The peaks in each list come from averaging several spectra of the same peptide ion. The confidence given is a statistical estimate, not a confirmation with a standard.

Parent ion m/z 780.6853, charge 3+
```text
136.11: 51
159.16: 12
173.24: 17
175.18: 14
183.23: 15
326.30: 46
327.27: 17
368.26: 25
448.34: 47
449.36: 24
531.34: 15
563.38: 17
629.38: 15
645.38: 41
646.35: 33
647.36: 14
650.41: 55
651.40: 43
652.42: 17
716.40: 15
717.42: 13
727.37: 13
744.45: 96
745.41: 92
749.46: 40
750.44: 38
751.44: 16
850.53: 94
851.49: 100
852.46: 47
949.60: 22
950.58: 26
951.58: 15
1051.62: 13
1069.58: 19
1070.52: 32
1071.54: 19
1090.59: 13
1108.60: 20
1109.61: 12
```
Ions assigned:
- 850.53: y7
- 650.41: y5
- 136.11: imm(Y)
- 448.34: y3
- 749.46: y6
- 1070.52: b9
- 368.26: b3
- 949.60: y8
- 1071.54: b9 iso1
- 563.38: y4
- 531.34: b4
- 629.38: b5-NH3
- 175.18: y1
- 1090.59: y10-NH3
- 727.37: b6-H2O
- 159.16: imm(W)
Sequence: DDHYN[Deamidated]VPLDYGTVTVSDWSR (confidence 0.99)
Mods: deamidation on N5; Molecular formula: C103H146N26O37; Share of listed intensity explained: 38%; Residues whose order the peaks leave open: D1-H3, N5-D9, Y10-T12, W18-S19

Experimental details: This one is from Zea mays. Fragmentation | HCD. Fragment tolerance: 0.5 m/z.